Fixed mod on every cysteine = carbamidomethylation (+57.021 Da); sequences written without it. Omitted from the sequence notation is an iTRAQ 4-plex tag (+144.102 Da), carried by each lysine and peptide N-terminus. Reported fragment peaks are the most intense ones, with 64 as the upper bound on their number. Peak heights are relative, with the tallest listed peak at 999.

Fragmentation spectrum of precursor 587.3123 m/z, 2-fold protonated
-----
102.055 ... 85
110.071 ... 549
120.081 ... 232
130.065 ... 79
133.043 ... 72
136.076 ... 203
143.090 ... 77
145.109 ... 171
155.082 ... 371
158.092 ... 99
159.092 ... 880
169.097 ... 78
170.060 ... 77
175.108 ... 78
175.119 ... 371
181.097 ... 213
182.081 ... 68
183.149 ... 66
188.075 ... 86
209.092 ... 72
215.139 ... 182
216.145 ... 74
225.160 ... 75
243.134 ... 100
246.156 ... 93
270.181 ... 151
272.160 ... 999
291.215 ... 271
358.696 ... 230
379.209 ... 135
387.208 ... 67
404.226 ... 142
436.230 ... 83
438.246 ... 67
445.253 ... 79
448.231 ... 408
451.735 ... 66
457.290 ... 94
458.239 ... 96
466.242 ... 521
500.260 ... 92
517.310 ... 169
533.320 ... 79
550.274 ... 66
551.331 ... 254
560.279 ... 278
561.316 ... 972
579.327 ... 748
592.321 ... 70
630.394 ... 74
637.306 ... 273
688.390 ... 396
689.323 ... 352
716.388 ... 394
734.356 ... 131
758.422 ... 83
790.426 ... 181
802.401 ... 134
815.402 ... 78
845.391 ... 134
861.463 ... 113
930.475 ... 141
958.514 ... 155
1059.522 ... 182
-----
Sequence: AYSLHWPGV
Match probability: 99%
Calculated mass: 1172.6100 Da
Bonds covered: 7 of 8
Protein's organism: Mus musculus
Ions assigned:
-----
102.055 ... 85 "unknown"
110.071 ... 549 "imm(H)"
120.081 ... 232 "unknown"
130.065 ... 79 "unknown"
133.043 ... 72 "unknown"
136.076 ... 203 "imm(Y)"
143.090 ... 77 "unknown"
145.109 ... 171 "whole tag"
155.082 ... 371 "internal PG"
158.092 ... 99 "unknown"
159.092 ... 880 "imm(W)"
169.097 ... 78 "unknown"
170.060 ... 77 "unknown"
175.108 ... 78 "y2+"
175.119 ... 371 "unknown"
181.097 ... 213 "unknown"
182.081 ... 68 "unknown"
183.149 ... 66 "unknown"
188.075 ... 86 "unknown"
209.092 ... 72 "unknown"
215.139 ... 182 "unknown"
216.145 ... 74 "b1+"
225.160 ... 75 "unknown"
243.134 ... 100 "unknown"
246.156 ... 93 "unknown"
270.181 ... 151 "unknown"
272.160 ... 999 "y3+"
291.215 ... 271 "unknown"
358.696 ... 230 "b5++"
379.209 ... 135 "b2+"
387.208 ... 67 "unknown"
404.226 ... 142 "unknown"
436.230 ... 83 "unknown"
438.246 ... 67 "a3+"
445.253 ... 79 "unknown"
448.231 ... 408 "b3-H2O+"
451.735 ... 66 "b6++"
457.290 ... 94 "unknown"
458.239 ... 96 "y4+"
466.242 ... 521 "b3+"
500.260 ... 92 "b7++"
517.310 ... 169 "unknown"
533.320 ... 79 "unknown"
550.274 ... 66 "unknown"
551.331 ... 254 "a4+"
560.279 ... 278 "unknown"
561.316 ... 972 "b4-H2O+"
579.327 ... 748 "b4+"
592.321 ... 70 "unknown"
630.394 ... 74 "unknown"
637.306 ... 273 "unknown"
688.390 ... 396 "a5+"
689.323 ... 352 "unknown"
716.388 ... 394 "b5+"
734.356 ... 131 "unknown"
758.422 ... 83 "unknown"
790.426 ... 181 "unknown"
802.401 ... 134 "unknown"
815.402 ... 78 "unknown"
845.391 ... 134 "unknown"
861.463 ... 113 "unknown"
930.475 ... 141 "unknown"
958.514 ... 155 "unknown"
1059.522 ... 182 "unknown"
-----

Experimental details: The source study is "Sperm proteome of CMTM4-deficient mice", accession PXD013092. Sample source (organism): Mus musculus. Sample conditions: material: sperm; itraq mix: Cmtm4 knockout and wild type. Cleaved with trypsin. Instrument: Q Exactive.